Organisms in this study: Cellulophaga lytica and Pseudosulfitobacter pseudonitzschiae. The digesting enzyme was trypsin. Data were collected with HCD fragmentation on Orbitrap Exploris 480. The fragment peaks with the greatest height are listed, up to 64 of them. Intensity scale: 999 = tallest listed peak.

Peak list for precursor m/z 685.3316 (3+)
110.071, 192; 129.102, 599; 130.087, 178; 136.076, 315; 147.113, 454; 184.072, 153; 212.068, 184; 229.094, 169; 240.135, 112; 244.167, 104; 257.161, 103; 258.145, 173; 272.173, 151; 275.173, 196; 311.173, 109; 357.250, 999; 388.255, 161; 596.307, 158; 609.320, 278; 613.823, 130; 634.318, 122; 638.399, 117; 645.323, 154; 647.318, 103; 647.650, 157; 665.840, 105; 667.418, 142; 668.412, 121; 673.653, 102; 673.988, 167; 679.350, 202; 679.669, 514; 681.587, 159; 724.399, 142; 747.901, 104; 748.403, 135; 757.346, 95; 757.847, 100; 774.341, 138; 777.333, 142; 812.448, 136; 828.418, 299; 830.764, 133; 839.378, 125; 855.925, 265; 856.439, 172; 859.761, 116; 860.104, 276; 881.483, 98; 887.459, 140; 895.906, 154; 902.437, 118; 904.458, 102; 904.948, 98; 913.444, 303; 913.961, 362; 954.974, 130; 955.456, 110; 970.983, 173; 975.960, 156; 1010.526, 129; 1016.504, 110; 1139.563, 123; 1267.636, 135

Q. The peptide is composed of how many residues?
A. It contains 17 residues.

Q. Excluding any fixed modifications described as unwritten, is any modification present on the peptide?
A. Modifications to report: none.

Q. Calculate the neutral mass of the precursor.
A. The calculation (m/z − 1.00728) × 3 returns 2052.973 Da.

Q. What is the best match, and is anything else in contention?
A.
1. NNDSEKVQEENEHLIQK: high

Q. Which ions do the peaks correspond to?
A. 129.10 y1-18, 147.11 y1, 913.44 y15^2, 855.93 y14^2, 275.17 y2, 110.07 imm H, 212.07 b2-17, 130.09 y1-17, 258.15 y2-17, 229.09 b2, 388.26 y3, 647.65 y16^3 iso1, 777.33 b13^2, 748.40 y12^2 iso1, 1267.64 y10, 1010.53 y8, 1139.56 y9, 634.32 y10^2, 638.40 y5, 747.90 y12^2, 257.16 y2-18, 647.32 y16^3, 904.46 y15-18^2, 881.48 y7, 904.95 y15-17^2